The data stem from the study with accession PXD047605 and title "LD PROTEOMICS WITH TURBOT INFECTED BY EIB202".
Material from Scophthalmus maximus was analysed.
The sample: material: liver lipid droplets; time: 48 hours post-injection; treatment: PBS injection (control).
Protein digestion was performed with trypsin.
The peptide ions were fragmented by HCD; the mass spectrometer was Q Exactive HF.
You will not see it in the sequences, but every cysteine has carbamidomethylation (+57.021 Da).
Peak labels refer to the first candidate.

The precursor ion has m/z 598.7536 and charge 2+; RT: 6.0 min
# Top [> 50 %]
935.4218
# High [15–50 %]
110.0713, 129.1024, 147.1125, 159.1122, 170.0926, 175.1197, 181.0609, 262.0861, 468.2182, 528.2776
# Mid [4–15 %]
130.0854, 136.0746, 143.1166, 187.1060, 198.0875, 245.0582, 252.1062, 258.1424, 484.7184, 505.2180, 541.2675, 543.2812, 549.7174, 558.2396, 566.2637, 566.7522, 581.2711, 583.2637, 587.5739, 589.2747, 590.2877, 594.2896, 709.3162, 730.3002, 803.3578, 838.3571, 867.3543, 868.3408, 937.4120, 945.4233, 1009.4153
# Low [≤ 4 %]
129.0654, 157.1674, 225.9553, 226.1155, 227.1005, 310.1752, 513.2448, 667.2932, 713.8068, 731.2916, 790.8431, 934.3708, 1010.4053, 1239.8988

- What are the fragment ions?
  y_1 +R (175.1197) | y_5 (594.2896) | y_6 +D (709.3162) | y_7 +E (838.3571) | y_8 +P (935.4218) | y_8++ (468.2182) | b_2 +NM[+15.9949] (262.0861) | b_2-CH4SO (198.0875) | b_2-NH3 (245.0582) | parent-CH4SO++ (566.7522) | imm. Y (136.0746)

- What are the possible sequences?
  NM[+15.9949]PEDYQGAR
Reliability: high